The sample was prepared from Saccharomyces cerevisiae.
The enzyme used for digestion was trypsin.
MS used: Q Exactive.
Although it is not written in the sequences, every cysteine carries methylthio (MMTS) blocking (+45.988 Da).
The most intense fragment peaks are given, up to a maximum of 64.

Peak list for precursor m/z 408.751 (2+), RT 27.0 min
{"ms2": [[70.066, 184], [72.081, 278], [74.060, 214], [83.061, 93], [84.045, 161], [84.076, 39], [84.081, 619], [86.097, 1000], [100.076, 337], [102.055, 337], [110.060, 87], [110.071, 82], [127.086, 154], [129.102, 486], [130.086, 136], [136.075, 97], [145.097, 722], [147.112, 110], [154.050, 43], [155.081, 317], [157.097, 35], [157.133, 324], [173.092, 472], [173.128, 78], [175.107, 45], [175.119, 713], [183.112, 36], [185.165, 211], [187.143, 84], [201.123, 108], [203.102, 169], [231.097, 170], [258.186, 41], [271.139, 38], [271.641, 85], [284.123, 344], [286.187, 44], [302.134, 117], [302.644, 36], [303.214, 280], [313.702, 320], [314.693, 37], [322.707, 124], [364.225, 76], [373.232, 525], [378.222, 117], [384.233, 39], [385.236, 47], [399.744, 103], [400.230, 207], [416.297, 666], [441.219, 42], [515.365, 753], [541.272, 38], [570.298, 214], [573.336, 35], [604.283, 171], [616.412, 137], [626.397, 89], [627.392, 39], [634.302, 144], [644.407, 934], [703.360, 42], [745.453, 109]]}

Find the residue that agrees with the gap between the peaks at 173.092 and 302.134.
Delta = 129.042; match: glutamate (E) (residue mass 129.043).

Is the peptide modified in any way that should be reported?
None to report.

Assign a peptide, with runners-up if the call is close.
ATEVLKR, probability 0.99

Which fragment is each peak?
Imm-V = 72.08; Imm-T = 74.06; Imm-E-H2O = 84.05; Imm-K-NH3 = 84.08; Imm-L/I = 86.10; Imm-E = 102.06; a2 = 145.10; b2-H2O = 155.08; b2 = 173.09; y1 = 175.12; int. TE-CO = 203.10; int. TE = 231.10; y4++ = 258.19; b3-H2O = 284.12; y2-NH3 = 286.19; b3 = 302.13; y2 = 303.21; y5-H2O++ = 313.70; y5++ = 322.71; y6-H2O++ = 364.23; y6++ = 373.23; precursor-H2O++ = 399.74; y3 = 416.30; y4 = 515.37; y5-H2O = 626.40; y5 = 644.41; y6 = 745.45

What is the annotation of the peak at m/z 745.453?
m/z 745.453 is labelled y6, which refers to the last 6 residues (TEVLKR), charge 1+.